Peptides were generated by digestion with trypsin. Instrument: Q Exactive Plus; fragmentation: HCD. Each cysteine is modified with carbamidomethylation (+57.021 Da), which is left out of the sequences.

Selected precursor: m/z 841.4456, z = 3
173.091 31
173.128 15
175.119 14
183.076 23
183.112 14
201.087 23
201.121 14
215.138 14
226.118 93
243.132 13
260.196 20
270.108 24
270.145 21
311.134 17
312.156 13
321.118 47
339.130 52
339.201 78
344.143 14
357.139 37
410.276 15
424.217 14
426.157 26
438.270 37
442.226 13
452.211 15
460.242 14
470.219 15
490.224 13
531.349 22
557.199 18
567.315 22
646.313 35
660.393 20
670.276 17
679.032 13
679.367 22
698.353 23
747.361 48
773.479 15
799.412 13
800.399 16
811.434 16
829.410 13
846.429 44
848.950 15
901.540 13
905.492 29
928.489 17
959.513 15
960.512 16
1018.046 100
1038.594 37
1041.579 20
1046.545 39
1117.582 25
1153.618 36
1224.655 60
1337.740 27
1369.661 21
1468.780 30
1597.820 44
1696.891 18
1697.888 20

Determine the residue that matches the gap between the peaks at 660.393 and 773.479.
Observed 113.086, residue mass 113.084, matched to leucine or isoleucine (L/I).

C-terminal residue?
The residue is lysine (K).

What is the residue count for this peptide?
The peptide has 23 residues.

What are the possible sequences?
{"EASSLPQLVEMIADHQIETGLLK": "99%"}

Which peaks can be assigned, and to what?
* 173.091 = a2
* 183.076 = b2-H2O
* 201.087 = b2
* 260.196 = y2
* 270.108 = b3-H2O
* 339.201 = int(LPQ)
* 357.139 = b4-H2O
* 438.270 = int(PQLV)
* 470.219 = b5-H2O
* 531.349 = y5
* 567.315 = int(PQLVE)
* 660.393 = y6
* 698.353 = int(PQLVEM)
* 773.479 = y7
* 799.412 = y14++
* 848.950 = y15++
* 901.540 = y8
* 905.492 = y16++
* 960.512 = y17-H2O++
* 1018.046 = y18++
* 1038.594 = y9
* 1153.618 = y10
* 1224.655 = y11
* 1337.740 = y12
* 1468.780 = y13
* 1597.820 = y14
* 1696.891 = y15
* 1697.888 = y15 isotope

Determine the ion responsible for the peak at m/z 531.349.
That peak, m/z 531.349, is y5: the last 5 residues (TGLLK), charge 1+.

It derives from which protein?
Electrogenic sodium bicarbonate cotransporter 1 (Slc4a4, O88343), residues 175 to 197.

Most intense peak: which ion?
It is y18++ at m/z 1018.046: the last 18 residues (PQLVEMIADHQIETGLLK), charge 2+.